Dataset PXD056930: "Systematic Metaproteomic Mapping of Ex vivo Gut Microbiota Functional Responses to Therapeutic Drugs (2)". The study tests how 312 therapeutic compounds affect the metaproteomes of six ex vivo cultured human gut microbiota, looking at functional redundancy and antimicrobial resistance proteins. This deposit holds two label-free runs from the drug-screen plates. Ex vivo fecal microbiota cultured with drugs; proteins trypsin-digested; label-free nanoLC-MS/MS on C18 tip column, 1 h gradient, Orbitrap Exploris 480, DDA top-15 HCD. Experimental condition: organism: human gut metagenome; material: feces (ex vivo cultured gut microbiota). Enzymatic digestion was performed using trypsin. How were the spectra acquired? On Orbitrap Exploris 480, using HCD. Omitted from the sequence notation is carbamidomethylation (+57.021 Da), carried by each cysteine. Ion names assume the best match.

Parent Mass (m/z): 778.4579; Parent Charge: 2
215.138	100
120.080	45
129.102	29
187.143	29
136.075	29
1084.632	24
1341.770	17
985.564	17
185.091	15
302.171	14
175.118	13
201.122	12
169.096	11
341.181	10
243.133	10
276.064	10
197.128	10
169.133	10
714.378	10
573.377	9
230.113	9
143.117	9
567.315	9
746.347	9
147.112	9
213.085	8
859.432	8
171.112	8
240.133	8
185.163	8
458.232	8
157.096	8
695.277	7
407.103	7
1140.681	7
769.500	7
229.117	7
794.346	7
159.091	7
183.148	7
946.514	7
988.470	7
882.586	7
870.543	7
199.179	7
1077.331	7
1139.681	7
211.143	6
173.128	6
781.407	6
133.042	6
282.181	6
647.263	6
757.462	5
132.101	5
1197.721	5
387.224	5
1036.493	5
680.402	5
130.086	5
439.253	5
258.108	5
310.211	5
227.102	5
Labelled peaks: 132.10 -> y1 +L, 387.22 -> y4 +PSA, 757.46 -> y7 +TRL, 870.54 -> y8 +L, 985.56 -> y9 +D, 1084.63 -> y10 +V, 1197.72 -> y11 +I, 1341.77 -> y13 +GS, 215.14 -> b2 +TL, 197.13 -> b2-H2O, 341.18 -> b4-H2O, 187.14 -> a2
Top hit: TLGSIVDLTRLPSAL, 98%
Calculated mass: 1554.8981 Da
Error: +2.0 ppm
Intensity explained: 33%
Cleavages seen: 8 of 14
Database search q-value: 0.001